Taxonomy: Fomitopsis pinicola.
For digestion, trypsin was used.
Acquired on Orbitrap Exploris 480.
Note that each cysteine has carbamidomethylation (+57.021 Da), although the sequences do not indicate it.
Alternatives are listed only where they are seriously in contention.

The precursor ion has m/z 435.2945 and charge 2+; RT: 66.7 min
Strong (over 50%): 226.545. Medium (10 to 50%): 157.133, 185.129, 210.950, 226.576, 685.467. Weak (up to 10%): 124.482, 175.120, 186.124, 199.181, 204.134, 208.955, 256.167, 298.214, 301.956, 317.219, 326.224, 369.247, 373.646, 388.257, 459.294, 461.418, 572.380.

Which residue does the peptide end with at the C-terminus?
Lysine [K].

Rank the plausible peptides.
ALLLAALGK
Chance of being right: 99%
Alternative assignments: none close

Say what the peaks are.
157.133	a2+
185.129	b2+
186.124	y2-H2O+
204.134	y2+
256.167	LAA internal
298.214	b3+
317.219	y3+
388.257	y4+
459.294	y5+
572.380	y6+
685.467	y7+

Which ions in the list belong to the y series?
y2, y3, y4, y5, y6 and y7.

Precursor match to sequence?
The calculated m/z equals 435.2946; accordingly, the error equals -0.2 ppm.

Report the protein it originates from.
Pentafunctional AROM polypeptide (DAEQUDRAFT_810139, A0A165RU50, Daedalea quercina), residues 422 to 430 (not unique: other genes encoding it, 1).